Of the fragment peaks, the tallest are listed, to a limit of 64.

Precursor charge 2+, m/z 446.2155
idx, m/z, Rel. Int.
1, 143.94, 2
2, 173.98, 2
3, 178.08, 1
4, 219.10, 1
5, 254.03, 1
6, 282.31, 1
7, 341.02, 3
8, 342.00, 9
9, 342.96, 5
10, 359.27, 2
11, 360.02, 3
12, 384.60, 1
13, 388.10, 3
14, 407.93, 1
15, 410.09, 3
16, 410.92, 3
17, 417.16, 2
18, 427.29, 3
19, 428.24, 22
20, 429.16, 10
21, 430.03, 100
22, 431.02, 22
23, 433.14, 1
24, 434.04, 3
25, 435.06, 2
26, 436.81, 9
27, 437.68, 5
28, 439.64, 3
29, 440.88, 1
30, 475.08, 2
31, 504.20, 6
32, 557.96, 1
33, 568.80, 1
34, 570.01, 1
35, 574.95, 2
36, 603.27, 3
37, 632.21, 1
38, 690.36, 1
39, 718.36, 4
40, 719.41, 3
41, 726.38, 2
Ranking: {"[+42.0106]-MDVSGAAAK": "fairly confident"}
Molecular formula: C36H62N10O14S | Calculated monoisotopic mass: 890.4168 Da | Matched intensity: 9% | Cleavages seen: 3 of 8 | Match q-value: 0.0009 | Residues whose order the peaks leave open: D2-V3, G5-K9
Ion assignments: 388.10 = b3 | 417.16 = y5 | 436.81 = prec-H2O++ | 504.20 = y6 | 718.36 = y8

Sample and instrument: For digestion, trypsin was used. For these spectra the fragmentation method was CID. Fragment tolerance: 0.5 m/z.